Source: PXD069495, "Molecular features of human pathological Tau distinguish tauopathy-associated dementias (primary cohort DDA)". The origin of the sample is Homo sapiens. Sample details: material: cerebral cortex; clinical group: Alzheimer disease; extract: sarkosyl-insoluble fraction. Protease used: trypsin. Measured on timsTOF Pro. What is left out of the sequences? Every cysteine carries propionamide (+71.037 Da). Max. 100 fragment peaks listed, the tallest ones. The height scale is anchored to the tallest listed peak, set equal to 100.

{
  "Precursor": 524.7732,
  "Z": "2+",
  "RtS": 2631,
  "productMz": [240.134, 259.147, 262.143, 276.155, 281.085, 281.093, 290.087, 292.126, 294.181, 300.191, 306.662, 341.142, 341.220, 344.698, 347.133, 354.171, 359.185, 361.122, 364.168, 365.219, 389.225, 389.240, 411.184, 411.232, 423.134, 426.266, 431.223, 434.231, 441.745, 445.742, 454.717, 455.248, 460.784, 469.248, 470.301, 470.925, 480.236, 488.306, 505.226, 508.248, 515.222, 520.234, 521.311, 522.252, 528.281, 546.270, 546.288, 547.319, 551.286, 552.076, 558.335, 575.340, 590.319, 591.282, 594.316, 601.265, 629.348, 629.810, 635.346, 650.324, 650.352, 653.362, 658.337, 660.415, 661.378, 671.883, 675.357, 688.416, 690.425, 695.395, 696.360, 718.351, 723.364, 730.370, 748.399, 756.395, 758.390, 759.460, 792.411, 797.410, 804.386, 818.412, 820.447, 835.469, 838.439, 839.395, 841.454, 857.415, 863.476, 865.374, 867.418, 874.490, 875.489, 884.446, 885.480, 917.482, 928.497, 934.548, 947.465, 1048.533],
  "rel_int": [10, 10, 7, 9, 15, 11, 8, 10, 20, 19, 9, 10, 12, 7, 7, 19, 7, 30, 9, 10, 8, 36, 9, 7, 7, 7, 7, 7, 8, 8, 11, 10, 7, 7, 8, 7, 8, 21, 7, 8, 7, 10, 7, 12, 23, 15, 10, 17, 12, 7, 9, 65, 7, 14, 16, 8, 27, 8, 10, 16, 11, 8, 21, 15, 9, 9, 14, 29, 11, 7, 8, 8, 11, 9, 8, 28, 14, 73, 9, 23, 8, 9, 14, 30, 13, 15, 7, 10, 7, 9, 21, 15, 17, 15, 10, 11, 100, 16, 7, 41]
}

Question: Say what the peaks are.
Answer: y2 = 276.16, y3 = 389.24, y4 = 488.31, y5 = 575.34, y7 = 759.46, y8 = 874.49, b3 = 361.12, y4-H2O = 470.30, precursor = 1048.53

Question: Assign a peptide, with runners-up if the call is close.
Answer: CDAISVLEK (prob. 99%)

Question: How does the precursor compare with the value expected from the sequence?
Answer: Theory gives m/z 524.7708; the error is then +4.6 ppm.

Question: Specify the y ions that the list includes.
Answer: y2, y3, y4, y5, y7 and y8.

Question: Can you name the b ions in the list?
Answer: b3.

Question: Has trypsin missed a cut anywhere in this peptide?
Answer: None were missed.